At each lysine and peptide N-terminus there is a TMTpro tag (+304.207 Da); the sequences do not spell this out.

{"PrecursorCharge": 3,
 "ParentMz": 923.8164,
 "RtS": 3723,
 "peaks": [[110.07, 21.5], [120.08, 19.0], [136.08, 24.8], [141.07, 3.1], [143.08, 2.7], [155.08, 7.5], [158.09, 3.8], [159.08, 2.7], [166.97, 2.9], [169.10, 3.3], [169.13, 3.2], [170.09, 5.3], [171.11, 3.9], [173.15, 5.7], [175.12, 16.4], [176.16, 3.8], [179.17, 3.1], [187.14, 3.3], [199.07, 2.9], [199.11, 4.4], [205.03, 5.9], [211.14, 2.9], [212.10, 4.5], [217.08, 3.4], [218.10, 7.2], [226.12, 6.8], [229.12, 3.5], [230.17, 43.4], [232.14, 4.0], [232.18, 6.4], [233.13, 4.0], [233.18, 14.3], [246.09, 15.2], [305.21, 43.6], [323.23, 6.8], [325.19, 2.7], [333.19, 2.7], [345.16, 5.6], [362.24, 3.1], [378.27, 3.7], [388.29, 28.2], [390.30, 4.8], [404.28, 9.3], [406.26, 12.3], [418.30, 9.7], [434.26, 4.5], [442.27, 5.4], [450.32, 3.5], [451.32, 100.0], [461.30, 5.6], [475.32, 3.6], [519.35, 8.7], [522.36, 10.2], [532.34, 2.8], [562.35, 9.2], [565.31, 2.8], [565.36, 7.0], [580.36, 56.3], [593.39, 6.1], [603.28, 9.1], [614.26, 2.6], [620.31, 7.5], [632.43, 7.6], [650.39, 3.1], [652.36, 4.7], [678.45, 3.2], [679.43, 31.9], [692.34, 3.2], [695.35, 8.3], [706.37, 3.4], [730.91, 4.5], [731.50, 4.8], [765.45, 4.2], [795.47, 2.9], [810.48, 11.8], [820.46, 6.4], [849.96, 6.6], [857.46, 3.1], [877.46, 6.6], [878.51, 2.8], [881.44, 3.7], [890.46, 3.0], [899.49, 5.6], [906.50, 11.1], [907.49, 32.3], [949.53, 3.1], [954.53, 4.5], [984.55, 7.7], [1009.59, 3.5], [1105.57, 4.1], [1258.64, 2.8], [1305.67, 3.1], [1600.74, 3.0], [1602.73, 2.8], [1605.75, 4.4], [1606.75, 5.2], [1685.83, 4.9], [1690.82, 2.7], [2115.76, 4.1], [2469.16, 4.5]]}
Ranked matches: {"TLLVYDMNLREMENYEK": "near certain"}
Modified residues: only the fixed ones; Backbone bonds with an ion: 8 of 16; From protein: THO complex subunit 7 (THOC7, Q6I9Y2); Neutral mass: 2768.427 Da
Explained peaks:
ion	m/z
y1 +K	451.32
y2 +E	580.36
y4 +NY	857.46
b1 +T	406.26
b2 +L	519.35
b3 +L	632.43
b4 +V	731.50
b6 +YD	1009.59
y2-H2O	562.35
a1	378.27
Y immonium	136.08
tag ion	305.21

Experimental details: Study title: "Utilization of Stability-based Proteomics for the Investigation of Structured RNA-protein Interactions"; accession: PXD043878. The analysed material came from Homo sapiens. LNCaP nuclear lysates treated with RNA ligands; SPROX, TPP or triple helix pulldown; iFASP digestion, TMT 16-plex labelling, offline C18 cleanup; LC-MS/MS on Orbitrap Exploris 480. Sample conditions: strain: LNCaP; material: nuclear lysate. The protein sample was treated with trypsin for digestion. Run on Orbitrap Exploris 480, fragmented with HCD.